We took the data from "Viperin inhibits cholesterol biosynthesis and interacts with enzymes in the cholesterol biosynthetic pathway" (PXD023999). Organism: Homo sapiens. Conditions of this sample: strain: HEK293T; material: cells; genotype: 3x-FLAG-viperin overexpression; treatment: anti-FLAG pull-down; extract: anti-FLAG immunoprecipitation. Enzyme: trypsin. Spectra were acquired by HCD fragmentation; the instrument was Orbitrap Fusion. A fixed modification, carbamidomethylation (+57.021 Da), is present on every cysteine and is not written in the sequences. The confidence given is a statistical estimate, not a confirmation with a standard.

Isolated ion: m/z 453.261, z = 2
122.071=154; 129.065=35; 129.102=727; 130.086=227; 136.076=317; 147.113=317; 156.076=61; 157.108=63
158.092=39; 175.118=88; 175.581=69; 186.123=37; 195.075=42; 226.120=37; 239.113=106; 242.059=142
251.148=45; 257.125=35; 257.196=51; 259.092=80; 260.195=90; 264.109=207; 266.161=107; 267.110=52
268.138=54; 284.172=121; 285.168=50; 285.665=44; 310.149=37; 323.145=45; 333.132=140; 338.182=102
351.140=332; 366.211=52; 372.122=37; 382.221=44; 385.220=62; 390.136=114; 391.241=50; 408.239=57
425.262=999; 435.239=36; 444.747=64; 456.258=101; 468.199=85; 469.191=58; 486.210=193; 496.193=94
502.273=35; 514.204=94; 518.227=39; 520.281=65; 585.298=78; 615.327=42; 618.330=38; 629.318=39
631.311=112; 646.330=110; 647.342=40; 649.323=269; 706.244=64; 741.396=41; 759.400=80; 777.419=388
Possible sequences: {"KKEEMLK": "99%"}
Modified residues: none
Calculated mass: 904.5052 Da
Bond coverage: 6 of 6
Taxon: Homo sapiens
Neutral mass: 904.507 Da
Order not fixed by the main ion series: none
Annotated peaks: 129.102 = y1-18 | 130.086 = y1-17 | 147.113 = y1 | 257.196 = b2 | 260.195 = y2 | 372.122 = int(EEM-18) | 390.136 = int(EEM) | 391.241 = y3 | 444.747 = precursor-17^2 | 502.273 = y4-18 | 518.227 = int(KEEM) | 520.281 = y4 | 618.330 = a5 | 631.311 = y5-18 | 646.330 = b5 | 649.323 = y5 | 741.396 = b6-18 | 759.400 = b6 | 777.419 = y6